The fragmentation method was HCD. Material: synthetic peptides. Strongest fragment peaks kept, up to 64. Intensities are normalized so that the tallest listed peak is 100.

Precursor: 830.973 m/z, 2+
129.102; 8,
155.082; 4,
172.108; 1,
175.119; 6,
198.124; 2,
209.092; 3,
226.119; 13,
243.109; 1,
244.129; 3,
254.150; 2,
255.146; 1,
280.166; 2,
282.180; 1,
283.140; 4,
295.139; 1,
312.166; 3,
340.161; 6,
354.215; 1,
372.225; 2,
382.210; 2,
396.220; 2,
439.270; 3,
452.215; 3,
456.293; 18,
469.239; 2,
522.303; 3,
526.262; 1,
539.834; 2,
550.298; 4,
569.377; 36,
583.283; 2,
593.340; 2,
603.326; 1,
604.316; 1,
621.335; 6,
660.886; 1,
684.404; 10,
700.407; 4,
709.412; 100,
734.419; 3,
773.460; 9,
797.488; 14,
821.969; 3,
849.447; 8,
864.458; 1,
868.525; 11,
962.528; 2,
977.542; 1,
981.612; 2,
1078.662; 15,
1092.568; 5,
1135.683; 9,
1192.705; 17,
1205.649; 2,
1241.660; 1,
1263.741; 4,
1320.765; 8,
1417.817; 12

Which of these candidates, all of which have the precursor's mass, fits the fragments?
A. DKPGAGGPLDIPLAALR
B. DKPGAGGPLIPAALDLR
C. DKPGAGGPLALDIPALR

Option C, DKPGAGGPLALDIPALR.

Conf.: confident
Peak annotations: 155.08 [internal PG], 175.12 [y1], 226.12 [b2-H2O], 243.11 [internal GAGG], 244.13 [b2], 282.18 [internal PLA], 283.14 [internal PGAG], 340.16 [internal PGAGG], 354.22 [internal KPGA], 439.27 [y4-NH3], 452.22 [b5-NH3], 456.29 [y4], 469.24 [b5], 526.26 [b6], 539.83 [y10 2+], 569.38 [y5], 583.28 [b7], 603.33 [b13 2+], 660.89 [y14 2+], 684.40 [y6], 700.41 [y15-H2O 2+], 709.41 [y15 2+], 773.46 [y16 2+], 797.49 [y7], 821.97 [precursor-H2O 2+], 864.46 [b10], 868.53 [y8], 977.54 [b11], 981.61 [y9], 1078.66 [y10], 1092.57 [b12], 1135.68 [y11], 1192.71 [y12], 1205.65 [b13], 1263.74 [y13], 1320.77 [y14], 1417.82 [y15]